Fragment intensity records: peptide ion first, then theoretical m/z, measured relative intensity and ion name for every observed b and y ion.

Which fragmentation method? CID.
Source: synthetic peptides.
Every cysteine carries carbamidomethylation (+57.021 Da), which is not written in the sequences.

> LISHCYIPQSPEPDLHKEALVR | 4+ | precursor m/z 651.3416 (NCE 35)
194.139	1	y3++
226.137	2	b4++
227.175	1	b2+
239.154	1	y6+++
274.187	1	y2+
284.840	1	y7+++
294.179	1	y5++
306.152	1	b5++
314.207	1	b3+
322.535	1	y8+++
358.227	1	y6++
360.877	1	y9+++
387.684	2	b6++
393.228	1	y10+++
426.756	1	y7++
436.242	1	y11+++
444.226	6	b7++
451.266	1	b4+
458.309	1	y4+
468.593	15	y12+++
483.298	6	y8++
492.752	2	b8++
497.604	7	y13+++
540.812	1	y9++
556.781	6	b9++
572.641	100	y15+++
587.351	2	y5+
589.338	3	y10++
600.298	15	b10++
610.335	2	y16+++
611.297	1	b5+
629.973	2	b16+++
664.690	1	y17+++
672.672	1	b17+++
702.386	35	y12++
713.345	1	b12++
715.446	1	y6+
718.033	1	y18+++
739.365	1	b19+++
745.902	20	y13++
763.720	1	y19+++
774.360	6	b6+
792.730	2	y20+++
809.931	4	y14++
810.083	4	b21+++
819.385	1	b14++
830.425	1	y21+++
852.505	1	y7+
858.457	30	y15++
875.927	1	b15++
887.444	33	b7+
914.999	1	y16++
944.457	1	b16++
965.589	1	y8+
984.497	1	b8+
996.531	1	y17++
1008.504	1	b17++
1076.546	1	y18++
1080.616	1	y9+
1108.544	1	b19++
1112.556	1	b9+
1188.592	1	y20++
1199.588	2	b10+
1214.620	1	b21++
1637.763	1	b14+

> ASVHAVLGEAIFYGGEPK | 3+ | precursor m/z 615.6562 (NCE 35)
187.108	1	y3++
198.106	1	b4++
215.618	1	y4++
244.129	21	y5++
244.166	21	y2+
258.145	1	b3+
283.158	2	b6++
325.661	2	y6++
339.700	1	b7++
368.211	1	b8++
373.208	8	y3+
395.204	1	b4+
399.195	21	y7++
430.230	14	y4+
432.732	7	b9++
455.737	13	y8++
466.241	1	b5+
468.251	33	b10++
487.251	49	y5+
491.256	6	y9++
524.793	73	b11++
555.777	2	y10++
565.309	2	b6+
584.288	7	y11++
598.327	67	b12++
640.830	2	y12++
650.314	58	y6+
678.393	4	b7+
679.859	47	b13++
690.364	1	y13++
708.370	16	b14++
735.415	1	b8+
736.880	25	b15++
794.412	1	y15++
797.383	84	y7+
801.402	100	b16++
843.946	1	y16++
849.928	4	b17++
864.457	6	b9+
910.467	14	y8+
935.495	37	b10+
981.504	3	y9+
1048.579	14	b11+
1110.547	1	y10+
1167.568	1	y11+
1195.647	3	b12+

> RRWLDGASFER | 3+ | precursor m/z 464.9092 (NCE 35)
157.108	1	b2++
175.119	8	y1+
226.119	1	y3++
250.148	1	b3++
269.635	1	y4++
304.162	1	y2+
305.153	1	y5++
306.690	2	b4++
313.210	1	b2+
333.664	1	y6++
364.204	100	b5++
391.177	1	y7++
392.714	2	b6++
428.233	2	b7++
447.719	1	y8++
451.230	3	y3+
471.749	2	b8++
499.289	1	b3+
538.262	6	y4+
540.759	1	y9++
545.283	8	b9++
609.804	33	b10++
612.373	1	b4+
618.810	4	y10++
666.321	38	y6+
727.400	1	b5+
781.348	1	y7+
784.421	1	b6+
894.432	1	y8+
942.490	1	b8+
1080.511	1	y9+
1089.559	1	b9+

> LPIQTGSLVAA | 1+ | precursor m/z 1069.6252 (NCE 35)
324.228	1	b3+
452.287	13	b4+
517.298	1	y6+
553.334	14	b5+
610.356	3	b6+
618.346	5	y7+
697.388	14	b7+
746.404	8	y8+
810.472	31	b8+
859.488	2	y9+
909.540	100	b9+
956.541	2	y10+
980.578	72	b10+

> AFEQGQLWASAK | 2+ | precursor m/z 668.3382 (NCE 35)
218.150	7	y2+
219.113	13	b2+
305.182	31	y3+
348.155	15	b3+
376.219	57	y4+
430.735	1	y8++
476.214	17	b4+
494.764	7	y9++
533.235	10	b5+
559.285	61	y10++
562.298	67	y5+
632.820	15	y11++
661.294	7	b6+
675.382	36	y6+
774.378	35	b7+
803.441	23	y7+
860.462	100	y8+
960.457	41	b8+
988.521	68	y9+
1031.495	39	b9+
1117.564	31	y10+
1118.526	20	b10+
1189.564	8	b11+
1264.632	1	y11+